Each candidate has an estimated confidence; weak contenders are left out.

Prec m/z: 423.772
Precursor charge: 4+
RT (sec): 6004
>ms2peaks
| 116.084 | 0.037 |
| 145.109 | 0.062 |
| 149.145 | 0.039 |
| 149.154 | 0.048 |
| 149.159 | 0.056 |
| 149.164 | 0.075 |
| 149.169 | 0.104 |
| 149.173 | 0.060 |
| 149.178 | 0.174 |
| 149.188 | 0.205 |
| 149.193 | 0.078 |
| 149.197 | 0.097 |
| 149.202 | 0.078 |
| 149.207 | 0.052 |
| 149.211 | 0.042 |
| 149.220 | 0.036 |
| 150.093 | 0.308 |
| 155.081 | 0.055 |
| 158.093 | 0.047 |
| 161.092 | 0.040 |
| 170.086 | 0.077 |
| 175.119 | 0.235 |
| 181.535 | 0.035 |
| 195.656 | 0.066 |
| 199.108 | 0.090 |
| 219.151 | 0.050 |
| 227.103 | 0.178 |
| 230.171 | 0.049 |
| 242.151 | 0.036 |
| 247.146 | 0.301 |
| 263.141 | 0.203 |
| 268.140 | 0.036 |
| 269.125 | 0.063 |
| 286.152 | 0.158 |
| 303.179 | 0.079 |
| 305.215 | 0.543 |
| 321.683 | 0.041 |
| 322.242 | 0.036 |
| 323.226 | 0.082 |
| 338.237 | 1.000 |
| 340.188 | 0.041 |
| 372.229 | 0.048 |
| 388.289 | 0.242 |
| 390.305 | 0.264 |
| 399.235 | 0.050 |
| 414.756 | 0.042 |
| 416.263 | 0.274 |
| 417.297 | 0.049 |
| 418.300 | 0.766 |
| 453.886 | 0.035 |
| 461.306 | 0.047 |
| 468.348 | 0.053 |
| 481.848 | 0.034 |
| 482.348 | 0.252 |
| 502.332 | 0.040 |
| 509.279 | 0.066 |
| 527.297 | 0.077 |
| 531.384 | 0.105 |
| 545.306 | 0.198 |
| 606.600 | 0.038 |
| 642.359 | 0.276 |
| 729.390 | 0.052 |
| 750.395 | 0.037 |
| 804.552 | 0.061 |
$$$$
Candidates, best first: {"(tmtpro)-ILK(tmtpro)SPEIQR": "99%"}
Modified residues: a TMTpro tag on the N-terminus and a TMTpro tag on K3 | Chemical formula: C64[13C]14H136N16[15N]4O20 | Calculated mass: 1691.0591 Da | Intensity explained: 42% | Backbone bonds with an ion: 8 of 8 | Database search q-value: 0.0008 | Stretches of unproven order: none
Fragment annotation: 158.093: y1-NH3; 175.119: y1; 286.152: y2-NH3; 303.179: y2; 305.215: cleaved tag; 321.683: y5 2+; 340.188: PEI internal; 390.305: a1; 399.235: y3-NH3; 416.263: y3; 418.300: b1; 482.348: b3 2+; 527.297: y4-H2O; 531.384: b2; 545.306: y4; 642.359: y5; 729.390: y6

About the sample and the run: Derived from Mus musculus. Conditions of this sample: strain: Ts65Dn x B6C3F1 offspring; material: cerebral cortex synaptic fraction; extract: Triton-insoluble synaptic fraction. Proteolysis: trypsin. What were the spectra measured on? Orbitrap Fusion.